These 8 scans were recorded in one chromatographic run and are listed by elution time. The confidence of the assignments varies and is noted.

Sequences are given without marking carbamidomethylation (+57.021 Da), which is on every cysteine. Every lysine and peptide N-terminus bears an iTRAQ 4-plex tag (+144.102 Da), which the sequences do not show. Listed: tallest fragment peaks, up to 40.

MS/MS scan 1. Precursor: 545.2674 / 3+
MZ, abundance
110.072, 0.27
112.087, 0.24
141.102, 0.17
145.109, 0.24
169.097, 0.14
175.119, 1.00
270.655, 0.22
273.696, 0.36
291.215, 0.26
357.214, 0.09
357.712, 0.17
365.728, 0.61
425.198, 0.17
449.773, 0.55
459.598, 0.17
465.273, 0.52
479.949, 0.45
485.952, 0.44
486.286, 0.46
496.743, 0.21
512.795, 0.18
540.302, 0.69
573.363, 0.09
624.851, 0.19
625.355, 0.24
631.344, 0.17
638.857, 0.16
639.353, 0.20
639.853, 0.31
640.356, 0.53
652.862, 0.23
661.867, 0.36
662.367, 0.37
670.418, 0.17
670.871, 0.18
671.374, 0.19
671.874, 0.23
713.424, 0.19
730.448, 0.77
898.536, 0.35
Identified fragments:
112.087,Imm-R-NH3
145.109,intact tag
175.119,y1
357.214,y4-NH3²⁺
365.728,y4²⁺
449.773,y6²⁺
713.424,y4-NH3
730.448,y4
898.536,y6
ID: S(+79.97)RTS(+79.97)PAPWKR
P(correct): 0.75
Other contenders: SRT(+79.97)S(+79.97)PAPWKR (0.10)

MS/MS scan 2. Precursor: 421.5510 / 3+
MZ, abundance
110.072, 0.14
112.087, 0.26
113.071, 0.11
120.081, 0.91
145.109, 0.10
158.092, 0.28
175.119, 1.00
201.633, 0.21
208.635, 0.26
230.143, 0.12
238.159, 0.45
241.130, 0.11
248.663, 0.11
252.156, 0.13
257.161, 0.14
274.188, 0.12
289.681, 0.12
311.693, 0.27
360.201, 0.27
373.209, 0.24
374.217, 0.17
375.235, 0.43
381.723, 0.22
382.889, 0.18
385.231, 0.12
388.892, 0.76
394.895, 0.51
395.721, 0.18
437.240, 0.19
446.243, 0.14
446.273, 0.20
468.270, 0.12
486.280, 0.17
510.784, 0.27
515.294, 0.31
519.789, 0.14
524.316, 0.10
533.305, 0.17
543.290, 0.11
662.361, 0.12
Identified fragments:
112.087,Imm-R-NH3
120.081,Imm-F
145.109,intact tag
158.092,y1-NH3
175.119,y1
201.633,b2²⁺
252.156,b3²⁺
257.161,y2-NH3
274.188,y2
360.201,b5-H3PO4²⁺
375.235,y3
385.231,b2-NH3
388.892,p-H3PO4³⁺
395.721,b6-H3PO4²⁺
446.243,b7-H3PO4²⁺
446.273,y4
486.280,b3-NH3
515.294,y5-H3PO4
662.361,y6-H3PO4
ID: TRTFS(+79.97)ATVR
P(correct): 0.98

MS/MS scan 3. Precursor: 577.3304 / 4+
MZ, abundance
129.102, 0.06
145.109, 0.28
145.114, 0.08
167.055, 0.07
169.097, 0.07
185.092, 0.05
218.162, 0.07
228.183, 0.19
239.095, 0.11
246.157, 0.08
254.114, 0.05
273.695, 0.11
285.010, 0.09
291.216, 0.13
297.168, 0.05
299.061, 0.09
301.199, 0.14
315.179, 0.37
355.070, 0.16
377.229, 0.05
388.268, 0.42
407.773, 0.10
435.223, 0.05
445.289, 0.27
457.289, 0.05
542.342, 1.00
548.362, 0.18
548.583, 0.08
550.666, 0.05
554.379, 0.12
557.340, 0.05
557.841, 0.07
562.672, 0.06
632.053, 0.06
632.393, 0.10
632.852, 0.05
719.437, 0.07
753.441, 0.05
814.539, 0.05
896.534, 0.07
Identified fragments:
145.109,intact tag
169.097,internal AP
185.092,internal PS
218.162,a1
246.157,b1
291.216,y1
315.179,b2-H3PO4
388.268,y2
407.773,y5²⁺
435.223,b5²⁺
445.289,y3
457.289,internal PSK
542.342,y4
548.362,y8²⁺
554.379,internal PALK
632.053,y15³⁺
632.393,y15³⁺+i
719.437,y12²⁺
814.539,y5
ID: TS(+79.97)PSKPSSAPALKPGPK
P(correct): 0.95

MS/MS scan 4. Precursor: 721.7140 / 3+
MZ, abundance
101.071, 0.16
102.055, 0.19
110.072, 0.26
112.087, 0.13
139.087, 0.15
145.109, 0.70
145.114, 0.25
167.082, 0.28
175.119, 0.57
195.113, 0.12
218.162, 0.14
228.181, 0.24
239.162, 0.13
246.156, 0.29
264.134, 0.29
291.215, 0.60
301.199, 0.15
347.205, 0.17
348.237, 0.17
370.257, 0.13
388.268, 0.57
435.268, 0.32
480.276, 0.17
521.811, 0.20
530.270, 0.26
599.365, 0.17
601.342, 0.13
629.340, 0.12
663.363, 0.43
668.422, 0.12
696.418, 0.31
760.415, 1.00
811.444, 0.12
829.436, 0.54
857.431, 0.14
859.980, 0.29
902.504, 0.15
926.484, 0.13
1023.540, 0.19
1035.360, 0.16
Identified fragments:
101.071,Imm-Q
145.109,intact tag
195.113,internal PP
218.162,a1
246.156,b1
291.215,y1
347.205,b2
348.237,y2
370.257,internal KP
435.268,y3
521.811,b7²⁺
599.365,internal PTQK
663.363,y5
696.418,internal PPTQK
760.415,y6
829.436,y7-H3PO4
859.980,y14-H3PO4²⁺
926.484,y8-H3PO4
1023.540,y9-H3PO4
ID: TTPPTQKPPS(+79.97)PPMSGK
P(correct): 0.99

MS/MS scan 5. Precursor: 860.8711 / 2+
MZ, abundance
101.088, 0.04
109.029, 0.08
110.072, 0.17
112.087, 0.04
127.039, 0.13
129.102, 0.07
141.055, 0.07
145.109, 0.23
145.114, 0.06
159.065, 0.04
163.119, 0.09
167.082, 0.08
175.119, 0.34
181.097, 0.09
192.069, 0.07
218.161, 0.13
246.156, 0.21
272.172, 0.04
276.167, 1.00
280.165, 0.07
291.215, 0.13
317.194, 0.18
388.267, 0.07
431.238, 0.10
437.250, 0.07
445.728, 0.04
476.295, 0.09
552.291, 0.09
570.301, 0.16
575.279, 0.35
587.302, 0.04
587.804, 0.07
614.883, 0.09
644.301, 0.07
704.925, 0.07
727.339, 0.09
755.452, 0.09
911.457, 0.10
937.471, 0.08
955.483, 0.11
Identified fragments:
112.087,Imm-R-NH3
145.109,intact tag
175.119,y1
218.161,a1
246.156,b1
276.167,y2
317.194,b2
570.301,b5-H3PO4
575.279,y5
644.301,y6-H3PO4
955.483,y9-H3PO4
ID: TAPSS(+79.97)PLTS(+79.97)PSDTR
P(correct): 0.75
Other contenders: TAPS(+79.97)SPLTS(+79.97)PSDTR (0.20)

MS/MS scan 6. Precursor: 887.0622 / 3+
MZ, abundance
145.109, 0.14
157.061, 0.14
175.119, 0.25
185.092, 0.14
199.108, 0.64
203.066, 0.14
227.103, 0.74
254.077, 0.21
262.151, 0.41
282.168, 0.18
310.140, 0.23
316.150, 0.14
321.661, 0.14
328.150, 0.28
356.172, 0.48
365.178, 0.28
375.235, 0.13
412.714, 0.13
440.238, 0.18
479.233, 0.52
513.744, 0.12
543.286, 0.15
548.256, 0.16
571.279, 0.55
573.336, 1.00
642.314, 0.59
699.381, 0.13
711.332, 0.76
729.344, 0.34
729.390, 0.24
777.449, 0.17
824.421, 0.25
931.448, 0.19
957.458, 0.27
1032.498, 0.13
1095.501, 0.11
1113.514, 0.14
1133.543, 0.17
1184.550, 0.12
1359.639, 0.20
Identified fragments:
145.109,intact tag
175.119,y1
199.108,internal PT
203.066,internal DS
227.103,internal PE
262.151,y2
282.168,b1
310.140,internal PET-H2O
316.150,internal SID
321.661,b5²⁺
328.150,internal PET
356.172,b6-H2O²⁺
365.178,b6²⁺
375.235,y3
412.714,b7-H2O²⁺
440.238,b3
479.233,b8²⁺
513.744,b9-H2O²⁺
543.286,a4
571.279,b4
573.336,y5
642.314,b5
711.332,b6-H2O
729.344,b6
729.390,y7-H3PO4
824.421,b7-H2O
931.448,y9-H3PO4
957.458,b8
1032.498,y10-H3PO4
1113.514,b10-H2O
1133.543,y11-H3PO4
1184.550,b11-H2O
1359.639,y13-H3PO4
ID: HTGMASIDSSAPETTSDSS(+79.97)PTLSR
P(correct): 0.80
Other contenders: HTGMASIDSSAPETTSDS(+79.97)SPTLSR (0.15)

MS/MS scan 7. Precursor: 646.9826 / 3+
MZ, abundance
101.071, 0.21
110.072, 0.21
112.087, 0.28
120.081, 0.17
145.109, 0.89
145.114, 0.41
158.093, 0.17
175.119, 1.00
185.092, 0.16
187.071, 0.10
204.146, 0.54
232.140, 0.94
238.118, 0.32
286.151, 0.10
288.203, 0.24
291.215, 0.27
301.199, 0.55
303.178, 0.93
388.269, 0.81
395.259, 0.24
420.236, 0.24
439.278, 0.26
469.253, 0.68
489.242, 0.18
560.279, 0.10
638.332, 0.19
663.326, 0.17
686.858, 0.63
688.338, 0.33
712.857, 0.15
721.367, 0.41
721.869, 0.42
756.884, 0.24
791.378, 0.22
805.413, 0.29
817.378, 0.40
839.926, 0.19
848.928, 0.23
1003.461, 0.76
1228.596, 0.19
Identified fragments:
101.071,Imm-Q
112.087,Imm-R-NH3
145.109,intact tag
158.093,y1-NH3
175.119,y1
187.071,internal GE
204.146,a1
232.140,b1
286.151,y2-NH3
301.199,a2
303.178,y2
469.253,b4-H3PO4
489.242,y4
560.279,y5
638.332,y9²⁺
686.858,y10²⁺
688.338,y6
721.367,y11-H3PO4²⁺
721.869,y11-H3PO4²⁺+i
756.884,y12-H3PO4²⁺
805.413,y13-H3PO4²⁺
817.378,y7
1003.461,y8
ID: SPAS(+79.97)PKWEQAGEQR
P(correct): 0.99

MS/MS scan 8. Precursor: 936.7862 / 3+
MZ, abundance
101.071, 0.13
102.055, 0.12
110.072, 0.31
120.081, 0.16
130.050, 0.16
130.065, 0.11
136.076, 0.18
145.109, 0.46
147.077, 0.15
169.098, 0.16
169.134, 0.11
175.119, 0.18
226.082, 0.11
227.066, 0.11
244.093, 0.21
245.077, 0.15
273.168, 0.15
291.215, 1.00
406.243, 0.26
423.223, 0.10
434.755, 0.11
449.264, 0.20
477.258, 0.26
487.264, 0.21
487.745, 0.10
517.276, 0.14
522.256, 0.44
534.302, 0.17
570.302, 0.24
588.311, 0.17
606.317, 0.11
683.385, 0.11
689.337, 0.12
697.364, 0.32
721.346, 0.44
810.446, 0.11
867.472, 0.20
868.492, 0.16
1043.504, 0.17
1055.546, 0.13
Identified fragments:
101.071,Imm-Q
102.055,Imm-E
120.081,Imm-F
136.076,Imm-Y
145.109,intact tag
244.093,internal QD
273.168,b1
291.215,y1
406.243,y2
423.223,b6²⁺
449.264,a3
477.258,b3
487.745,b7²⁺
517.276,y3-NH3
522.256,b8-H3PO4²⁺
534.302,y3
689.337,b5
697.364,y4
721.346,b12-H3PO4²⁺
810.446,y5
867.472,y6
1043.504,b8-H3PO4
1055.546,y8
ID: QGFPDRES(+79.97)PVSDLTSTGLYQDK
P(correct): 0.99

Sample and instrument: In terms of species, the sample is from Mus musculus. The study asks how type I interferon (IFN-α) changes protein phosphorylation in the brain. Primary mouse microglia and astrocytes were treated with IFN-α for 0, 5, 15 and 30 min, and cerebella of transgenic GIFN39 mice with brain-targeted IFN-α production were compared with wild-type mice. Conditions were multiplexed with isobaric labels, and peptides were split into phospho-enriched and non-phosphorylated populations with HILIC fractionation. Conditions of this sample: material: primary astrocytes; extract: singly phosphorylated peptides; fraction: 2. The peptides come from proteins digested with trypsin. Run on Q Exactive.